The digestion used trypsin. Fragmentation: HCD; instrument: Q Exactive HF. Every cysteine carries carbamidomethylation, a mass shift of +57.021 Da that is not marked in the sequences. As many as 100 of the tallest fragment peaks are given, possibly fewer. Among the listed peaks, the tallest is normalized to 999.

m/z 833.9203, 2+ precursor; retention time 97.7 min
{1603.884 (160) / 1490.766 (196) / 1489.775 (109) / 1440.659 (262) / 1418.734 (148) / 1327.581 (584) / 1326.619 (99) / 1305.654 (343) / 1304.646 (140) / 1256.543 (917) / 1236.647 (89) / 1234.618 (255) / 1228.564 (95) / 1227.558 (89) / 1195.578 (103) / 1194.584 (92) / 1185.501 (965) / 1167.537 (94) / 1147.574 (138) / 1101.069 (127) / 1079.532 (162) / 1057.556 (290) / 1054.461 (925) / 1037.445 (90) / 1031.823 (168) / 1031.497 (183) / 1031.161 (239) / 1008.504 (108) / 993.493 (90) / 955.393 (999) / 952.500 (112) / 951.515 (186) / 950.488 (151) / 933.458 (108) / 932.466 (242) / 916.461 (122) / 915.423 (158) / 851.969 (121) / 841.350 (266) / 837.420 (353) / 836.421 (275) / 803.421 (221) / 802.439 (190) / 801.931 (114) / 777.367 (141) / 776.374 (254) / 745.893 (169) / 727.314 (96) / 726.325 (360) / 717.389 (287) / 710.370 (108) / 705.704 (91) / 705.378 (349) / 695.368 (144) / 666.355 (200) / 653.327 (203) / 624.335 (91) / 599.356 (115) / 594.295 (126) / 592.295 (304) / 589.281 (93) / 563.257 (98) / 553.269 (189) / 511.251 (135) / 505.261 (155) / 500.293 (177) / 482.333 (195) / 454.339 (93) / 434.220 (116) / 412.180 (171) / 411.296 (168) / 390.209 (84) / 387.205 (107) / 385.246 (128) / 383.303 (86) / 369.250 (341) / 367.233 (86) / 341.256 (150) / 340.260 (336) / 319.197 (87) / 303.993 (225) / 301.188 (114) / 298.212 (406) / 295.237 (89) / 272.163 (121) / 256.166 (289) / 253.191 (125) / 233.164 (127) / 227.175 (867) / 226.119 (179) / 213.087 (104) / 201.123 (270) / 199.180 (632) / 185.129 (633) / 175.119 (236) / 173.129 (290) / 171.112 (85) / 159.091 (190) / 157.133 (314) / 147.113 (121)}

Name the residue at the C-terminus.
Arginine (R).

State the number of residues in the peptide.
It has 14 residues.

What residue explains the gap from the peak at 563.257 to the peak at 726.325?
The observed gap, 163.068, agrees with the residue mass of tyrosine (Y), 163.063.

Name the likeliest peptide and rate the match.
LLLAAMVNDYEQMR - secure

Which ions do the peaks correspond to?
175.12 (y1) | 434.22 (y3) | 563.26 (y4) | 726.33 (y5) | 841.35 (y6) | 955.39 (y7) | 1054.46 (y8) | 1185.50 (y9) | 1256.54 (y10) | 1327.58 (y11) | 1440.66 (y12) | 227.18 (b2) | 340.26 (b3) | 411.30 (b4) | 482.33 (b5) | 199.18 (a2) | 383.30 (a4) | 454.34 (a5) | 256.17 (internal LAA) | 369.25 (internal LLAA) | 387.21 (internal LAAM)
Apparently also in the isolation window: LALSPDAQVLALASGSSIHLYNTR/3 at m/z 833.12, with 185.13 (b2) | 298.21 (b3) | 385.25 (b4) | 390.21 (y3) | 553.27 (y4) | 666.36 (y5) | 1234.62 (y11) | 1305.65 (y12) | 1418.73 (y13) | 1489.78 (y14)